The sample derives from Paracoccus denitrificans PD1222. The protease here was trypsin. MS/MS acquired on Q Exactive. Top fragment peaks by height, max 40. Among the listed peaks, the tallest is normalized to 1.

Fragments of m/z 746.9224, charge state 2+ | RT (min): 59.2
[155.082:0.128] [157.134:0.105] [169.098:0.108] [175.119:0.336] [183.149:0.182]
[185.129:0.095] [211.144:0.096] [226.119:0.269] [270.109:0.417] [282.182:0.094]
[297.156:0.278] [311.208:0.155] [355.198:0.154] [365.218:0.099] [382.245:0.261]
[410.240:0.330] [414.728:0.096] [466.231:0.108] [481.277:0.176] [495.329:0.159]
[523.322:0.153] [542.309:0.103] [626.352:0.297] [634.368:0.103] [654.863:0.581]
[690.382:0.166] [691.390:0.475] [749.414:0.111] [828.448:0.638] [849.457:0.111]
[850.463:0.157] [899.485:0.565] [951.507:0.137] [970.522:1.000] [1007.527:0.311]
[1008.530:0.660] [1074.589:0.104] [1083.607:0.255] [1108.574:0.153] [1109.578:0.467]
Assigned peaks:
* 175.119 = y1
* 634.368 = y6
* 691.390 = y7
* 828.448 = y8
* 414.728 = y8++
* 899.485 = y9
* 970.522 = y10
* 1083.607 = y11
* 542.309 = y11++
* 626.352 = y13++
* 654.863 = y14++
* 690.382 = y15++
* 185.129 = b2
* 410.240 = b5
* 523.322 = b6
* 157.134 = a2
* 382.245 = a5
* 495.329 = a6
* 155.082 = int. GP
* 169.098 = int. PA
* 226.119 = int. AGP
* 282.182 = int. PAI
* 297.156 = int. AGPA
Hits:
- LAGPAIAAHGGAFLAR, almost certain
Modified residues: none; Molecular formula: C68H109N21O17; Calculated mass: 1491.8310 Da; Explained intensity: 65%; Bond coverage: 10 of 15; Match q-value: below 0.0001; Protein match: DUF1330 domain-containing protein (Pden_0599, A1AZL7); Residues: 23-38; Stretches of unproven order: P4-A5, G11-A15